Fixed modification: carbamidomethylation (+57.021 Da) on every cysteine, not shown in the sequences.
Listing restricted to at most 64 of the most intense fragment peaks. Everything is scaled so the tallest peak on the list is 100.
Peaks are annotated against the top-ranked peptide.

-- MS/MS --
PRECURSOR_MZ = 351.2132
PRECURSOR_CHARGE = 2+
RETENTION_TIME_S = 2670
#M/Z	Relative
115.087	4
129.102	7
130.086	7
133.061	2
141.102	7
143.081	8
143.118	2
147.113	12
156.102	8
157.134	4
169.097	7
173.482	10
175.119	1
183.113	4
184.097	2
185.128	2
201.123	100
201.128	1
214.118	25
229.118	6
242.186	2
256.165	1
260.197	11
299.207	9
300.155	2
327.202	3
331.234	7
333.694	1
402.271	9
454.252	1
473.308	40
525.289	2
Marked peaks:
| m/z | ion |
|---|---|
| 147.113 | y1 +K |
| 260.197 | y2 +I |
| 331.234 | y3 +A |
| 402.271 | y4 +A |
| 473.308 | y5 +A |
| 229.118 | b2 +DI |
| 300.155 | b3 +A |
| 129.102 | y1-H2O |
| 130.086 | y1-NH3 |
| 242.186 | y2-H2O |
| 201.123 | a2 |
| 115.087 | int AA-CO |
| 143.081 | int AA |
| 157.134 | int IA-CO |
| 185.128 | int IA |
| 214.118 | int AAA |
| 256.165 | int IAA |
| 327.202 | int IAAA |
Proposed peptides:
1) DIAAAIK (40%)
2) DLAAAIK (40%)
3) DLAAALK (20%)
Mass alone cannot separate the I and L versions.

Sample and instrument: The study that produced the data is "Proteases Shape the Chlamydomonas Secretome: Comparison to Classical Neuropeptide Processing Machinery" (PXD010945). The sample is from Chlamydomonas reinhardtii. The protease used was trypsin. MS2 spectra: HCD, acquired on Orbitrap Fusion.